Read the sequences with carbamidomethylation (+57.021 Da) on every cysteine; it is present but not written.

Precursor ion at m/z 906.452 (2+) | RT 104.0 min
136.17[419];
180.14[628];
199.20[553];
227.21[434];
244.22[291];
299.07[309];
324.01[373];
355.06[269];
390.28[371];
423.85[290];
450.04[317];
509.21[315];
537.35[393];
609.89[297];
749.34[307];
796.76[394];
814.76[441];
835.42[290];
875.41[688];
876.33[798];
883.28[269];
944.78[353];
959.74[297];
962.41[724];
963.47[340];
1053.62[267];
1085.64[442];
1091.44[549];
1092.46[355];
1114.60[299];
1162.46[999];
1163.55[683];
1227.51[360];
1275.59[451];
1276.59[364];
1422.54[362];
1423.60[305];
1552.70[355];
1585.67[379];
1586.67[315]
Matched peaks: {"875.41": "y7+", "962.41": "y8+", "1091.44": "y9+", "1162.46": "y10+", "1275.59": "y11+", "1422.54": "y12+", "1585.67": "y13+", "227.21": "b2+", "390.28": "b3+", "537.35": "b4+", "244.22": "y2-H2O+", "199.20": "a2+", "136.17": "imm Y", "963.47": "y8+ M+1", "1092.46": "y9+ M+1", "1163.55": "y10+ M+1", "1276.59": "y11+ M+1", "1423.60": "y12+ M+1", "1586.67": "y13+ M+1"}
Possible sequences:
1. LIYFLAESPDQLCSR (0.99)
Modifications: only the fixed ones
Chemical formula: C81H126N20O25S
Monoisotopic mass: 1810.8924 Da
Bond coverage: 7 of 14
Protein's organism: Danio rerio
Order not shown by the fragments: P9-R15

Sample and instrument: Taxonomy: Danio rerio. The study characterises extracellular vesicles (exosomes) in zebrafish using CD63-pHluorin as a marker. EVs from cultured zebrafish fibroblasts were profiled first. Then EVs from dissociated 3 dpf embryos expressing CD63-pHluorin in the yolk syncytial layer were enriched by GFP-trap and compared with a background pull-down from non-expressing control embryos. Experimental condition: material: extracellular vesicles. Protease used: trypsin. Instrument = LTQ Orbitrap; fragmentation = HCD. The fragment scans are low resolution (about ±0.5 m/z).